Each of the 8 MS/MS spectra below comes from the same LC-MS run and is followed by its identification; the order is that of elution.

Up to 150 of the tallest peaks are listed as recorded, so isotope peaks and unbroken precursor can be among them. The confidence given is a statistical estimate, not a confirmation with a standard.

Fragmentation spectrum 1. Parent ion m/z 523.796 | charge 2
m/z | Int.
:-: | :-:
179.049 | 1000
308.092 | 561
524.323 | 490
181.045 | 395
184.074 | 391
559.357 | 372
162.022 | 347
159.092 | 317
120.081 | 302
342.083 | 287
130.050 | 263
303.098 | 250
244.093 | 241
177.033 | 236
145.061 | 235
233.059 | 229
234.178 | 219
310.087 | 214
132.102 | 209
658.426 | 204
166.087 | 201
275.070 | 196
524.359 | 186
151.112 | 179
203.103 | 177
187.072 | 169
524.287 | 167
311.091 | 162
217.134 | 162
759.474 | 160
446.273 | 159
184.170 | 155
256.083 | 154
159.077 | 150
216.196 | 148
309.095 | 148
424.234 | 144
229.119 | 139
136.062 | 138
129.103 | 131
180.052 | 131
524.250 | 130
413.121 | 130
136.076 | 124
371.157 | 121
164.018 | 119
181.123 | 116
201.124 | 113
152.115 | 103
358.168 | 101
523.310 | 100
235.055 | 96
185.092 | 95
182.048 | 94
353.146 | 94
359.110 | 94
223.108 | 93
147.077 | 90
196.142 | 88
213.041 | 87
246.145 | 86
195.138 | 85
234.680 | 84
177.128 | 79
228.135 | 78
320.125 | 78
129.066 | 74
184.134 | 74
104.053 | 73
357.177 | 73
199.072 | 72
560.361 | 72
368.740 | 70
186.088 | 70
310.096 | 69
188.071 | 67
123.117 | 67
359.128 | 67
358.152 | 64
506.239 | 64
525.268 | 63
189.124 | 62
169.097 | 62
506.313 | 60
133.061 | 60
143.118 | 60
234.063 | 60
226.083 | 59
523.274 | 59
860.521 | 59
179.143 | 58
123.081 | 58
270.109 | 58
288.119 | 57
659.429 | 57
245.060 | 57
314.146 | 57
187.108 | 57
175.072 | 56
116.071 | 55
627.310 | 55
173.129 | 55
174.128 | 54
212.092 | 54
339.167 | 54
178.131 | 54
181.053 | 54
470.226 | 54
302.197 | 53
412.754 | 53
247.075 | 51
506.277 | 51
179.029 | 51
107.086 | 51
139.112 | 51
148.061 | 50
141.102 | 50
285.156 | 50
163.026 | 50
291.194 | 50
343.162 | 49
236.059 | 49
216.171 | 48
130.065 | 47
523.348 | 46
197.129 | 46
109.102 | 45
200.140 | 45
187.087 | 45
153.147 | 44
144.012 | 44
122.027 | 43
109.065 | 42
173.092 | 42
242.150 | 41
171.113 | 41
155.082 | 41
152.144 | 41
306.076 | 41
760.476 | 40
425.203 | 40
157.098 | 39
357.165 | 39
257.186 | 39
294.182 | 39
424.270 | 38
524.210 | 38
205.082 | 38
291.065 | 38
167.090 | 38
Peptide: DATTVLSRAI
Conf.: 90%
Modified residues: none; Order not shown by the fragments: D1-A2, S7-A9
Fragment ions: y1 132.102 | a2 159.077 | b2 187.072 | b3-H2O 270.109 | b3 288.119 | b4-H2O 371.157 | y4 446.273 | b5-H2O 470.226 | y5 559.357 | y5 isotope 560.361 | y6 658.426 | y6 isotope 659.429 | y7 759.474 | y7 isotope 760.476 | y8 860.521

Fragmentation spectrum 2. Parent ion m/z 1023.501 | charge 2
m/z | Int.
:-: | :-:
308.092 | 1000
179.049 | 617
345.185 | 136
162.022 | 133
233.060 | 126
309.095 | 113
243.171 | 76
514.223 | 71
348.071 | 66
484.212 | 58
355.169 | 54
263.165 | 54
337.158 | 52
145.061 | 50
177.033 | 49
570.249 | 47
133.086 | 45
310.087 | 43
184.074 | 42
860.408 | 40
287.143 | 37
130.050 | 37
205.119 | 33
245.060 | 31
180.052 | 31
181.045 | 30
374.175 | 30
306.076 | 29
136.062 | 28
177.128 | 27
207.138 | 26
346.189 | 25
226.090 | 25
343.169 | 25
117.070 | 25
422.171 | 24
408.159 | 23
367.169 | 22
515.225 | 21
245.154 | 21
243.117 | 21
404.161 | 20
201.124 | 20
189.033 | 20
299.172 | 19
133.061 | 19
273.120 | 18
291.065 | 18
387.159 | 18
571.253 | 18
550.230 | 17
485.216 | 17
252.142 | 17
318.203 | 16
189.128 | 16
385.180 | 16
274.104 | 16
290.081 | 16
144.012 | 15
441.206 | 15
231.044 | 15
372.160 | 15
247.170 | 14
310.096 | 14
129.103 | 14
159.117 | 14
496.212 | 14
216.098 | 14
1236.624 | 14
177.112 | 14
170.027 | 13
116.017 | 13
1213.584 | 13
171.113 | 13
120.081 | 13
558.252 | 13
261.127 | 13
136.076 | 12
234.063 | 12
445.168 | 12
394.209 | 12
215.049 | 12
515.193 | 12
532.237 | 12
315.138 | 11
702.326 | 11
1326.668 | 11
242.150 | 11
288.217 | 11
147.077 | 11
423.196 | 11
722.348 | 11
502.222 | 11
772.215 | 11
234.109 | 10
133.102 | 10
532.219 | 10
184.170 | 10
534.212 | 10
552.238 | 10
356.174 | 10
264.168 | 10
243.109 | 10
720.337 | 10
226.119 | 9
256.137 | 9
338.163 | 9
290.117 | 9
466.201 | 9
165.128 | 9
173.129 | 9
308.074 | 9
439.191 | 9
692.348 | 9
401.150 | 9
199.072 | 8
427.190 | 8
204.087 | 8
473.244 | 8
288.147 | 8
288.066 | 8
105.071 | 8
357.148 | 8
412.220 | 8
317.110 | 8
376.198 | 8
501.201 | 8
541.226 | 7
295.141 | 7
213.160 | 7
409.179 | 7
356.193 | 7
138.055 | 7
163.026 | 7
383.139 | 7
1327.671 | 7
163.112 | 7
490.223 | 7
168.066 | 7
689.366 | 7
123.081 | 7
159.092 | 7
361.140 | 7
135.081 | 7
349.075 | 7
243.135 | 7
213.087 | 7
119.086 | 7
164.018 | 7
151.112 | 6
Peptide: SDNQLQEGKNVIGLQMGTN
Conf.: 90%
Modified residues: none; Order not shown by the fragments: S1-N3, Q6-V11, M16-G17
Fragment ions: y1 133.061 | y2-H2O 216.098 | y2 234.109 | y3-H2O 273.120 | y3-NH3 274.104 | b3 317.110 | y4-H2O 404.161 | y4 422.171 | b4 445.168 | y5-H2O 532.219 | b5-NH3 541.226 | y5 550.230 | b5 558.252 | b13++ 692.348 | y7-H2O 702.326 | y7 720.337 | b11 1213.584 | b12 1326.668 | b12 isotope 1327.671

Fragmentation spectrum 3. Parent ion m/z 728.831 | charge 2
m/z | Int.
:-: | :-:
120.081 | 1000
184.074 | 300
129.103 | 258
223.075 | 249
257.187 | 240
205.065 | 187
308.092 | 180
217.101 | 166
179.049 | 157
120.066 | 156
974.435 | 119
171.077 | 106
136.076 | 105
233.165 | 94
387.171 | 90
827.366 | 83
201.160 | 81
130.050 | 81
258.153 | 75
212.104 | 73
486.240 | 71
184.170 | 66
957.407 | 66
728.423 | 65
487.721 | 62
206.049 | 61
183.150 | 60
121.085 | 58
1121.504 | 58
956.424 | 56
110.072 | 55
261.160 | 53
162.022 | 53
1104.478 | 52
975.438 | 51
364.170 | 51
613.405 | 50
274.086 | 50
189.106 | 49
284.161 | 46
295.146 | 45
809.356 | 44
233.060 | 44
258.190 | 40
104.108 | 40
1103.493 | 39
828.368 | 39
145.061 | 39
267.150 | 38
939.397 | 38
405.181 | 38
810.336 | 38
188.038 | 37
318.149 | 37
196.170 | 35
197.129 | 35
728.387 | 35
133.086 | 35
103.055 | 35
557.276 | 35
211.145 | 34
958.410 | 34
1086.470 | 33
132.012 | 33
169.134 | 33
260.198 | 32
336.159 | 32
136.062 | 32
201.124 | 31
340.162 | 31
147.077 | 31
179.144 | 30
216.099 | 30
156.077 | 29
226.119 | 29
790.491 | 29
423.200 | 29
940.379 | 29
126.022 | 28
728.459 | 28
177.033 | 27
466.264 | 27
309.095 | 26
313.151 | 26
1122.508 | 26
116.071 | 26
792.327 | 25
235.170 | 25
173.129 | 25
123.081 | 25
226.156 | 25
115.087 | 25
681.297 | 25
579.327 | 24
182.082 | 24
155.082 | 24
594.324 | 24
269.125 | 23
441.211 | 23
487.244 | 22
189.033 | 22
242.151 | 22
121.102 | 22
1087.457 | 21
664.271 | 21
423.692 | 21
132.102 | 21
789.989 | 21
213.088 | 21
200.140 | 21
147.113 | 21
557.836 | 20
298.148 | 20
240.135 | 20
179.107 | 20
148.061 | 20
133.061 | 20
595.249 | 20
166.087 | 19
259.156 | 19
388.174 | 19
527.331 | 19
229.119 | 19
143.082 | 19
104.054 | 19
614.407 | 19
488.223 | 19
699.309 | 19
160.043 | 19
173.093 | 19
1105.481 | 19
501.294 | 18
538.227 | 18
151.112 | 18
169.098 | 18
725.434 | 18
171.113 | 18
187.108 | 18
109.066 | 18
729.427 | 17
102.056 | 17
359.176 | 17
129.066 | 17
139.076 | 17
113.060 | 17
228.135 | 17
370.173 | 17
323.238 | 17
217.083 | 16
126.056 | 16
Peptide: AGPNTNGSQFFICT
Conf.: 99%
Modified residues: none; Order not shown by the fragments: A1-G2, N6-S8
Fragment ions: y1-H2O 102.056 | y1 120.066 | F immonium 120.081 | F immonium isotope 121.085 | b2 129.066 | y2-H2O 205.065 | y2 223.075 | b3 226.119 | int GPN 269.125 | int PNT 313.151 | y3-H2O 318.149 | y3 336.159 | b4 340.162 | int FIC 364.170 | int GPNT 370.173 | b5-H2O 423.200 | b5 441.211 | b6-NH3 538.227 | b7-NH3 595.249 | b8-H2O 681.297 | b8 699.309 | b9-H2O 809.356 | b9-NH3 810.336 | b9 827.366 | b9 isotope 828.368 | b10-H2O 956.424 | b10-NH3 957.407 | b10-NH3 isotope 958.410 | b10 974.435 | b10 isotope 975.438 | b11-H2O 1103.493 | b11-NH3 1104.478 | b11-NH3 isotope 1105.481 | b11 1121.504 | b11 isotope 1122.508

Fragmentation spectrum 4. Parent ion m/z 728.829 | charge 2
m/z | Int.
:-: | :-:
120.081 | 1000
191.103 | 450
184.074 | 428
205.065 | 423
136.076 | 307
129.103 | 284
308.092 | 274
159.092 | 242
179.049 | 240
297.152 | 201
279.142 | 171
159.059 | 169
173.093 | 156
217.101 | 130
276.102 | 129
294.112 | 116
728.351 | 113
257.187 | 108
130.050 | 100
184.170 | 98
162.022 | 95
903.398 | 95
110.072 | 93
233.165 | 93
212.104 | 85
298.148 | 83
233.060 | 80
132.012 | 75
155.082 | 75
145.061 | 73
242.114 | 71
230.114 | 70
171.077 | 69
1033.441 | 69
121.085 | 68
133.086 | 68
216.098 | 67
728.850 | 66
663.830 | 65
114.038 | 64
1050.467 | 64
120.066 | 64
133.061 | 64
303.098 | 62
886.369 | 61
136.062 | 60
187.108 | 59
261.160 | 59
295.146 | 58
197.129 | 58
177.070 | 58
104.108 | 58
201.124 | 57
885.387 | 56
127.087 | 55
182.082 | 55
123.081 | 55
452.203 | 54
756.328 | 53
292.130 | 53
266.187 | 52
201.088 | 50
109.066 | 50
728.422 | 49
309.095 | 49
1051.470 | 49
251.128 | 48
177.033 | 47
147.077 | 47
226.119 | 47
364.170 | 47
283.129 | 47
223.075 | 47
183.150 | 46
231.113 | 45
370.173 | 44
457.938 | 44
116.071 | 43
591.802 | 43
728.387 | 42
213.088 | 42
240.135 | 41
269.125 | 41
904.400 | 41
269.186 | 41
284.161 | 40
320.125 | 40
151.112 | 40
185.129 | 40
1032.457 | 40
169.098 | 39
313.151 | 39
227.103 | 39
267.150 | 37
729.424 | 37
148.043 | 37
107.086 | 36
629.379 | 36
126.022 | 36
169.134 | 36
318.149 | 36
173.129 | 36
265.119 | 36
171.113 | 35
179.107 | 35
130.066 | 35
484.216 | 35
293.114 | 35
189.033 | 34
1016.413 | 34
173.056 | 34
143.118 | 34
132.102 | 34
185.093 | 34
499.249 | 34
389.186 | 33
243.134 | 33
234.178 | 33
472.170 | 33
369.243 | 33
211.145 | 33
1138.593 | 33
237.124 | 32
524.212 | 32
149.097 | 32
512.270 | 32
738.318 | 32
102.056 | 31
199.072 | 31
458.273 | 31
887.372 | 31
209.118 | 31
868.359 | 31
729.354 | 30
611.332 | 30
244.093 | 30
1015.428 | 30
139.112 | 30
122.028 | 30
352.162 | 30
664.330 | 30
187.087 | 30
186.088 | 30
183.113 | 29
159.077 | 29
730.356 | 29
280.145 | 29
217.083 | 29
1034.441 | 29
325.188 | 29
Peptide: GPNTNGSQFFICTA
Conf.: 99%
Modified residues: none; Order not shown by the fragments: G1-P2, G6-Q8, T13-A14
Fragment ions: F immonium 120.081 | F immonium isotope 121.085 | a2 127.087 | b2 155.082 | y2-H2O 173.093 | y2 191.103 | b3 269.125 | y3-H2O 276.102 | y3 294.112 | int PNT 313.151 | int ICT 318.149 | b4-H2O 352.162 | int FIC 364.170 | b4 370.173 | y4-H2O 389.186 | b5 484.216 | b6-NH3 524.212 | b8-H2O 738.318 | b8 756.328 | b9-H2O 885.387 | b9-NH3 886.369 | b9-NH3 isotope 887.372 | b9 903.398 | b9 isotope 904.400 | b10-H2O 1032.457 | b10-NH3 1033.441 | b10-NH3 isotope 1034.441 | b10 1050.467 | b10 isotope 1051.470

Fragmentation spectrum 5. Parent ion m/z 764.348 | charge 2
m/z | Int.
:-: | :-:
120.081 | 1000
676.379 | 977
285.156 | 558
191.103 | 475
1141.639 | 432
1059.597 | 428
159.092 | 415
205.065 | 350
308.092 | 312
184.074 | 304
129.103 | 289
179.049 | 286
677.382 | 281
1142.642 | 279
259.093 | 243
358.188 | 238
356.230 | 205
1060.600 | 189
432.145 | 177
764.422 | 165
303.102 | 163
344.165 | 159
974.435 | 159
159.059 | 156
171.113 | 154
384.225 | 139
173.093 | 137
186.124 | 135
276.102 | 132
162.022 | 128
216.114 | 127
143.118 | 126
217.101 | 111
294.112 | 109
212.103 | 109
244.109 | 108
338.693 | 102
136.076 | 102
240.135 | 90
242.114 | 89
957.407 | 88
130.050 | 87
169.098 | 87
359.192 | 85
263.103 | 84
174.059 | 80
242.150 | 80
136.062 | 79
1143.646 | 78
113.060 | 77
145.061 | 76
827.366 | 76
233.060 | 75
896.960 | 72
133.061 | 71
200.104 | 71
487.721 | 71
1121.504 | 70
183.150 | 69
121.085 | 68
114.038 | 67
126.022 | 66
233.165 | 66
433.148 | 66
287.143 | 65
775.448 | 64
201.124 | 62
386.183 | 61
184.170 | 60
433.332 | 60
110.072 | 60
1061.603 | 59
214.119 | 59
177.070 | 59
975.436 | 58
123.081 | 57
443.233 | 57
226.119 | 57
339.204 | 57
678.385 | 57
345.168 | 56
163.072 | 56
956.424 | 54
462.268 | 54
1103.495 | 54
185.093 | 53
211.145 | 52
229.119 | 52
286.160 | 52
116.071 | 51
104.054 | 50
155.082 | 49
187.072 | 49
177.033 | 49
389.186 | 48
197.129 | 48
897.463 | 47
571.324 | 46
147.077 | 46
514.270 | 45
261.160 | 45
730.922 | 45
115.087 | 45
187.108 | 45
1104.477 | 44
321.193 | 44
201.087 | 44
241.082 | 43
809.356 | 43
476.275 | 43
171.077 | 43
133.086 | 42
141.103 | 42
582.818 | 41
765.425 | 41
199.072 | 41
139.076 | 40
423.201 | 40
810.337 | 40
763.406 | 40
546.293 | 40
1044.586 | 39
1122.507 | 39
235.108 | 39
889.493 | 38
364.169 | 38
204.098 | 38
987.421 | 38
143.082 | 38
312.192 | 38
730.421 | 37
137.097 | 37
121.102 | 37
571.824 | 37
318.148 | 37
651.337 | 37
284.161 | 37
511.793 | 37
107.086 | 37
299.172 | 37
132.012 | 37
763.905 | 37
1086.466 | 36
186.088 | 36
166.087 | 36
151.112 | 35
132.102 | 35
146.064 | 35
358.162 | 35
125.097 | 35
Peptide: AGPNTNGSQFFICTA
Conf.: 90%
Modified residues: none; Order not shown by the fragments: A1-P3, N4-Q9, T14-A15
Fragment ions: F immonium 120.081 | F immonium isotope 121.085 | y2-H2O 173.093 | y2 191.103 | b3 226.119 | y3-H2O 276.102 | y3 294.112 | y4-H2O 389.186 | b5-H2O 423.201 | b9-H2O 809.356 | b9-NH3 810.337 | b9 827.366 | b10-H2O 956.424 | b10-NH3 957.407 | b10 974.435 | b10 isotope 975.436 | b11-H2O 1103.495 | b11-NH3 1104.477 | b11 1121.504 | b11 isotope 1122.507

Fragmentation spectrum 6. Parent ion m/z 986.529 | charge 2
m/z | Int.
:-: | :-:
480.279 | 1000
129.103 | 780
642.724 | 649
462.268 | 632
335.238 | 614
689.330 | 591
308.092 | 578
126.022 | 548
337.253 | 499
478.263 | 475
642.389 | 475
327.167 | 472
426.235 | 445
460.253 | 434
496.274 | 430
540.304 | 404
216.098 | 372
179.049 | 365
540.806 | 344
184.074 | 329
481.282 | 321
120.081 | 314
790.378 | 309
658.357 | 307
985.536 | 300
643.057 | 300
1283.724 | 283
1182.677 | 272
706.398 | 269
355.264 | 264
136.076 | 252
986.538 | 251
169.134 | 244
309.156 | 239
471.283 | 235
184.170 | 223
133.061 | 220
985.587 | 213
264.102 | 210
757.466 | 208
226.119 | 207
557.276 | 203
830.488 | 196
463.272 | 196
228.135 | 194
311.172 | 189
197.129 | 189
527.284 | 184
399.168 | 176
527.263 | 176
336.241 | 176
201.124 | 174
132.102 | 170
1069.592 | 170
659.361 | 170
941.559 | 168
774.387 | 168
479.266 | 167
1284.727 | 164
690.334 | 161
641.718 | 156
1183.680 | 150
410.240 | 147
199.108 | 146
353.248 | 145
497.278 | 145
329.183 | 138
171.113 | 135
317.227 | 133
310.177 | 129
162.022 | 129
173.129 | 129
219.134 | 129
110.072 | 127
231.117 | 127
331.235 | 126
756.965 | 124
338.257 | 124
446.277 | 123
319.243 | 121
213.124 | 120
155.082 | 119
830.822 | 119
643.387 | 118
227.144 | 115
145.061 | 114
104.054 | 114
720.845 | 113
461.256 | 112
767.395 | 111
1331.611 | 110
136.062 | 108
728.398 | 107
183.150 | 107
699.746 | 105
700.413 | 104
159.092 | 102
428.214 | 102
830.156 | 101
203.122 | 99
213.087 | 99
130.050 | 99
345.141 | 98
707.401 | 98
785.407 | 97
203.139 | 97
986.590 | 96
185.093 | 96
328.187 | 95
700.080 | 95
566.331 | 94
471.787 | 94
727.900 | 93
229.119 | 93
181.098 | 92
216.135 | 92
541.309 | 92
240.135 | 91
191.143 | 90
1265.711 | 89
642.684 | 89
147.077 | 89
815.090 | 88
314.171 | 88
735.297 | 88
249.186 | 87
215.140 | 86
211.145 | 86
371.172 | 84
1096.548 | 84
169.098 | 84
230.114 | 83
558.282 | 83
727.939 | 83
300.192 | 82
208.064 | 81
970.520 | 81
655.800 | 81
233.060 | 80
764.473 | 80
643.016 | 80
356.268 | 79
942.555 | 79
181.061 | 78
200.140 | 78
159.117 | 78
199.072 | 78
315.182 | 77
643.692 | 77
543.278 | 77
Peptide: AGVTVDELGKVLTPTQVMN
Conf.: 90%
Modified residues: none; Order not shown by the fragments: A1-V3, V5-D6, E7-L8, G9-K10, P14-V17
Fragment ions: M immonium 104.054 | y1 133.061 | a3 200.140 | b3 228.135 | y2 264.102 | b4-H2O 311.172 | b4 329.183 | b5-H2O 410.240 | b6 543.278 | y6 689.330 | y6 isotope 690.334 | b8-H2O 767.395 | b8 785.407 | y7 790.378 | b10 970.520 | b11 1069.592 | b12 1182.677 | b12 isotope 1183.680 | b13-H2O 1265.711 | b13 1283.724 | b13 isotope 1284.727

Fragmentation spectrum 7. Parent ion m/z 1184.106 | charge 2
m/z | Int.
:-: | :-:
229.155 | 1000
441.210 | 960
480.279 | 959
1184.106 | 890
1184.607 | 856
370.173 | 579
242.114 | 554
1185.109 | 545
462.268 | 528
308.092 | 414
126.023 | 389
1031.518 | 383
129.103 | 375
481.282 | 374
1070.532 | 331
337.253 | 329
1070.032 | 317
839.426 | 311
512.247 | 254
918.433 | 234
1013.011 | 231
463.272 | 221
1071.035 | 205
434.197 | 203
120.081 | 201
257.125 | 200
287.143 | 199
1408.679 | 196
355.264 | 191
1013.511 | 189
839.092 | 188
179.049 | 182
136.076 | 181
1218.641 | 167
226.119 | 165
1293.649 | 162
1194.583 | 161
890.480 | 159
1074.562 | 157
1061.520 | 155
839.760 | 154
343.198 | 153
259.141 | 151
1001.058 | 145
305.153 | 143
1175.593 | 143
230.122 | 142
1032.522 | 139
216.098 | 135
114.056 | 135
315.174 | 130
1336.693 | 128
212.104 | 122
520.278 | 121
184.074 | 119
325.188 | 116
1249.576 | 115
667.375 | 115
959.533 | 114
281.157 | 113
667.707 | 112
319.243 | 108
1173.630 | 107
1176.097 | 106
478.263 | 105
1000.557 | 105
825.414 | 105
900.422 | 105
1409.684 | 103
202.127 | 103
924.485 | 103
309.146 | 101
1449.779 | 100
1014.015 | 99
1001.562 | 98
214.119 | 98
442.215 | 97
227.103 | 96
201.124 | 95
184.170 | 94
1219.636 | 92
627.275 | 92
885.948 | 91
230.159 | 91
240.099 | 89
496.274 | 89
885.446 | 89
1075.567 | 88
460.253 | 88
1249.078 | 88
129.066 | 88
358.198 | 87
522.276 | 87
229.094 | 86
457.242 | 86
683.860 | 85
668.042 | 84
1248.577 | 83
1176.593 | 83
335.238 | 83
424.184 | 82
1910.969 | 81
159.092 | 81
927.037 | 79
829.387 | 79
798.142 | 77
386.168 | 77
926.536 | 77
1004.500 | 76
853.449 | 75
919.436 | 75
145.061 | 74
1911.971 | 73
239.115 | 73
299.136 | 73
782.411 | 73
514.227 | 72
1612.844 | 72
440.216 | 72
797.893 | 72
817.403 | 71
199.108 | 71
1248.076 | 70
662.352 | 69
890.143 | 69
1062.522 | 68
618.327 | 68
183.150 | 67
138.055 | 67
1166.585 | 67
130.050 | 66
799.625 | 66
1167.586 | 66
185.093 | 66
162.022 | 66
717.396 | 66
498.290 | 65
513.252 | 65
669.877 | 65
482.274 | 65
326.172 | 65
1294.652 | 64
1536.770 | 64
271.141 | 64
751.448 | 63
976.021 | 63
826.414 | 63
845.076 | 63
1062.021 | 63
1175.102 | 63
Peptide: [Acetyl]-AQQAADKYLYVDKNFINNPL
Conf.: 99%
Modified residues: acetylation on the N-terminus; Order not shown by the fragments: F15-I16, P19-L20
Fragment ions: b1 114.056 | F immonium 120.081 | Y immonium 136.076 | int NP 212.104 | a2 214.119 | int NN 229.094 | y2 229.155 | y2 isotope 230.159 | b2 242.114 | int QQ 257.125 | int QAA 271.141 | y3-H2O 325.188 | y3-NH3 326.172 | y3 343.198 | b3 370.173 | int QAAD 386.168 | b4-NH3 424.184 | y4-NH3 440.216 | b4 441.210 | b4 isotope 442.215 | y4 457.242 | b5 512.247 | b5 isotope 513.252 | int DKYL 520.278 | b6 627.275 | y6 717.396 | b14-NH3++ 817.403 | b8-H2O 900.422 | b8 918.433 | b8 isotope 919.436 | y8 959.533 | b17-NH3++ 1004.500 | b17++ 1013.011 | b17++ isotope 1013.511 | b17++ 2nd isotope 1014.015 | b9 1031.518 | b9 isotope 1032.522 | b18-NH3++ 1061.520 | b18-NH3++ isotope 1062.021 | b18-NH3++ 2nd isotope 1062.522 | b18++ 1070.032 | b18++ isotope 1070.532 | b18++ 2nd isotope 1071.035 | y9 1074.562 | y9 isotope 1075.567 | a10 1166.585 | a10 isotope 1167.586 | y10 1173.630 | precursor-H2O++ 1175.102 | precursor-NH3++ 1175.593 | precursor-NH3++ isotope 1176.097 | precursor-NH3++ 2nd isotope 1176.593 | precursor++ 1184.106 | precursor++ isotope 1184.607 | precursor++ 2nd isotope 1185.109 | b10 1194.583 | b11 1293.649 | b11 isotope 1294.652 | y11 1336.693 | b12 1408.679 | b12 isotope 1409.684 | y12 1449.779 | b13 1536.770 | y13 1612.844 | b16 1910.969 | b16 isotope 1911.971

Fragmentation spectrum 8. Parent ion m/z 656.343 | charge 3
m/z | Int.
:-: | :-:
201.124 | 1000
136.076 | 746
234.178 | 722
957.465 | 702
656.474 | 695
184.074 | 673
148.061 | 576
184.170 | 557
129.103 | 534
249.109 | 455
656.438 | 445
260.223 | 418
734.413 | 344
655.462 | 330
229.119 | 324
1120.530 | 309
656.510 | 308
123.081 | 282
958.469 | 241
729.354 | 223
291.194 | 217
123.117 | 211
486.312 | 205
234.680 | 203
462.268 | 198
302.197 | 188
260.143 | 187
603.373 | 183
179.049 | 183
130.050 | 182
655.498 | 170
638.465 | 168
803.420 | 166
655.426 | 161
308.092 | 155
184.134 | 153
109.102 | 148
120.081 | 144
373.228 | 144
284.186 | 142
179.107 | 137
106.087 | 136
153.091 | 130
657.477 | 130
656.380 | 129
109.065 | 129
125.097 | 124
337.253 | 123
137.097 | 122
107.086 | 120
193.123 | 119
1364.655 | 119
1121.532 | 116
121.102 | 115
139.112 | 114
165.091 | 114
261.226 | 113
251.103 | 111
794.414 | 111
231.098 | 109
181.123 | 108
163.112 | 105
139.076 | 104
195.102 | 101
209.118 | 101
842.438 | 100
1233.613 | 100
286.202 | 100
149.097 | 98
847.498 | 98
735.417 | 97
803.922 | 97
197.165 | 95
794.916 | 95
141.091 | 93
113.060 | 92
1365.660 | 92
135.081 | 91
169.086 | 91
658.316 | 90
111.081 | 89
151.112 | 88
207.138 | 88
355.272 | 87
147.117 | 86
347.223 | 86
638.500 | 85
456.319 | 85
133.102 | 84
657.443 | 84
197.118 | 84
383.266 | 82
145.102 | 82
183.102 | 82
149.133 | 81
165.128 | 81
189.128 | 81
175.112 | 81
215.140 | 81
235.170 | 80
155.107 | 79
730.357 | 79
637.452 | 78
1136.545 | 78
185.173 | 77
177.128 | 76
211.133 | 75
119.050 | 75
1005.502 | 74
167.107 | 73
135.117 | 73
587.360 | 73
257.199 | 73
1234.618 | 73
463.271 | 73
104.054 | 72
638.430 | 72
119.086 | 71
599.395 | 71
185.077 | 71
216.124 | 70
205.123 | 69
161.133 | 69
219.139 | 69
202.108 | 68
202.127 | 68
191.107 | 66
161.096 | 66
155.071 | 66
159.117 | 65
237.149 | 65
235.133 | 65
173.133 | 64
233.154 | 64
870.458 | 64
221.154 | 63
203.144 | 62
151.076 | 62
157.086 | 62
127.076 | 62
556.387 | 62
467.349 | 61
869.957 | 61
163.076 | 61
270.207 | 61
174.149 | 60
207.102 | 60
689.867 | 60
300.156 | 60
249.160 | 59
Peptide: DLAGRDLTDYLMKILTE
Conf.: 98%
Modified residues: none; Order not shown by the fragments: D1-L2, G4-T8, K13-I14
Fragment ions: M immonium 104.054 | y1-H2O 130.050 | Y immonium 136.076 | y1 148.061 | a2 201.124 | a2 isotope 202.127 | b2 229.119 | y2-H2O 231.098 | y2 249.109 | b3 300.156 | int KIL 355.272 | int LMK 373.228 | int KILT 456.319 | int LMKI 486.312 | y5 603.373 | y6 734.413 | y6 isotope 735.417 | b14-H2O++ 794.414 | b14-H2O++ isotope 794.916 | b14++ 803.420 | b14++ isotope 803.922 | b8 842.438 | y7 847.498 | y15++ 869.957 | y15++ isotope 870.458 | b9 957.465 | b9 isotope 958.469 | b10 1120.530 | b10 isotope 1121.532 | b11 1233.613 | b11 isotope 1234.618 | b12 1364.655 | b12 isotope 1365.660

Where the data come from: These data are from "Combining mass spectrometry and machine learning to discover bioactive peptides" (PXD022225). The sample was sourced from Mus musculus. Heat-stabilized tissue extracted with 0.5% acetic acid or 6 M urea, 10 kDa MWCO filtration, C8 StageTips, no reduction/alkylation; nano-LC C18 160 min gradient on Q Exactive/QE HF, top6 HCD DDA. The peptides were analyzed without enzymatic digestion. Fragmentation method: HCD.